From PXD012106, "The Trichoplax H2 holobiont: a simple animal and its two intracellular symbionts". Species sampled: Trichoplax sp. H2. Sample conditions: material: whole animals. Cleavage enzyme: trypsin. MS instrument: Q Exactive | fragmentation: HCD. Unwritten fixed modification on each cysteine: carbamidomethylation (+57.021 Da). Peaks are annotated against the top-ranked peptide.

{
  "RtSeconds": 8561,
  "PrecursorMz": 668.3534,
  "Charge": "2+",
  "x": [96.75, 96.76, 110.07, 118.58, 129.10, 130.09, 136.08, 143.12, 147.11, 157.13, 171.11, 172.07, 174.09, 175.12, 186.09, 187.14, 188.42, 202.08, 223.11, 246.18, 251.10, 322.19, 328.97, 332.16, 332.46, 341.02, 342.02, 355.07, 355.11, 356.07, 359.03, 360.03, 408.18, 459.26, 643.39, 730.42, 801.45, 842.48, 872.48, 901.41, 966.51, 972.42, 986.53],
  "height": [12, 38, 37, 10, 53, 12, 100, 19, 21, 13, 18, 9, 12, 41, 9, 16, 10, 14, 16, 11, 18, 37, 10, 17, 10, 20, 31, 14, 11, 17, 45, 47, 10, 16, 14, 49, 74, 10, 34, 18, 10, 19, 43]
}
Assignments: Imm-Y at 136.08, y1 at 175.12, a2 at 223.11, b2 at 251.10, b3-H2O at 332.16, y6 at 643.39, y7 at 730.42, y8 at 801.45, y10 at 986.53
Hits:
1) YSVNAASGNALIR (99%)
Formula: C57H94N18O19 | Theoretical neutral mass: 1334.6943 Da | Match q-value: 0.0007 | Source protein: FERM domain-containing protein (TRIADDRAFT_19795, B3RHY4)